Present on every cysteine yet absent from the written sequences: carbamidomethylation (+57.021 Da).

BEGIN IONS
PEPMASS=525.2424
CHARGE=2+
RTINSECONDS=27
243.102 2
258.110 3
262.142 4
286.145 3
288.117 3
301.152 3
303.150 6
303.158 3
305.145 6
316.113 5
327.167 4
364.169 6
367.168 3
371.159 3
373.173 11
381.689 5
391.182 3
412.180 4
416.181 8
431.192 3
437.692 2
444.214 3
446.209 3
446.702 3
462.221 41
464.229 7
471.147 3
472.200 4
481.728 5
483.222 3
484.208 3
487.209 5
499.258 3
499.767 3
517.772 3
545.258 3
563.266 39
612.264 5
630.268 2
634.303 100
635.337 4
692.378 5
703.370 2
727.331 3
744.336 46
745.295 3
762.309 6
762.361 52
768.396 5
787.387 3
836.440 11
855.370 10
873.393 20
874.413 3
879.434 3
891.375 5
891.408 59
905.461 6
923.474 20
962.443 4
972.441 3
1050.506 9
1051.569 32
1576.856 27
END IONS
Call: SAEQATAEDK, confident
Modified residues: none | Molecular formula: C41H68N12O20 | Error: +2.8 ppm | Matched intensity: 57%
What each peak is: 262.14 = y2, 391.18 = y3, 462.22 = y4, 563.27 = y5, 634.30 = y6, 762.36 = y7, 381.69 = y7++, 891.41 = y8, 446.21 = y8++, 962.44 = y9, 481.73 = y9++, 288.12 = b3, 416.18 = b4, 487.21 = b5, 373.17 = y3-H2O, 444.21 = y4-H2O, 545.26 = y5-H2O, 873.39 = y8-H2O, 437.69 = y8-NH3++, 258.11 = int. EQ, 301.15 = int. QAT, 316.11 = int. AED

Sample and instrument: Organism of origin: Adineta vaga. The sample: material: whole animal soluble protein extract. Protein digestion was performed with trypsin. MS instrument: timsTOF Pro.